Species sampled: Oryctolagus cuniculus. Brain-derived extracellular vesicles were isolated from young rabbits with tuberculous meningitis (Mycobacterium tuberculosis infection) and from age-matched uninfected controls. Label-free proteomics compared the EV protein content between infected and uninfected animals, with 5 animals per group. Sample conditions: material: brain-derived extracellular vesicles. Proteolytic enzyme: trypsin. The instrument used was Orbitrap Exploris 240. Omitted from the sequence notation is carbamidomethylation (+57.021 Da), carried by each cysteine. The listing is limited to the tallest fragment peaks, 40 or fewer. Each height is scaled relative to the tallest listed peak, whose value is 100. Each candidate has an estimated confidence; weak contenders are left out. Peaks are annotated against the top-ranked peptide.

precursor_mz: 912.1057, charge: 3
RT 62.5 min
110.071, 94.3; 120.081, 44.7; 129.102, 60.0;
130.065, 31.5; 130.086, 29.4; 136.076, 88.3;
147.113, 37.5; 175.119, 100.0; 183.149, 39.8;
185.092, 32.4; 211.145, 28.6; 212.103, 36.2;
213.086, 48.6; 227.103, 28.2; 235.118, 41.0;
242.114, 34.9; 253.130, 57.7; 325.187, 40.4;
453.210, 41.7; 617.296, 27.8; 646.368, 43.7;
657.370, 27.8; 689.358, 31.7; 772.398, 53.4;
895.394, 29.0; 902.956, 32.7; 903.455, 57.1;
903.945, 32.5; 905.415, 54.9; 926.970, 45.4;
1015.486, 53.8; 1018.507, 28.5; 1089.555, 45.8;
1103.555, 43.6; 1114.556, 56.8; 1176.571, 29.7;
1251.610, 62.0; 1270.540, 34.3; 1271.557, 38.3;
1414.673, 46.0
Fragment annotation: 175.119 = y1 +R | 772.398 = y8 | 1015.486 = y10 +EN | 1114.556 = y11 +V | 1251.610 = y12 +H | 1414.673 = y13 +Y | 926.970 = y17++ | 1089.555 = y20++ +PDL | 212.103 = b2 +NP | 617.296 = y12-H2O++ | 110.071 = immonium H | 136.076 = immonium Y
Top hit: NPDTEPDLPELVYHVENPGATGVDR (prob. 90%)
Modified residues: none
Calculated monoisotopic mass: 2733.2882 Da
Mass error: +2.6 ppm
Share of listed intensity explained: 40%
Bond coverage: 9 of 24
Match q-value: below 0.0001
Source protein: Inositol polyphosphate 1-phosphatase (INPP1, G1SCE2)
Protein's organism: Oryctolagus cuniculus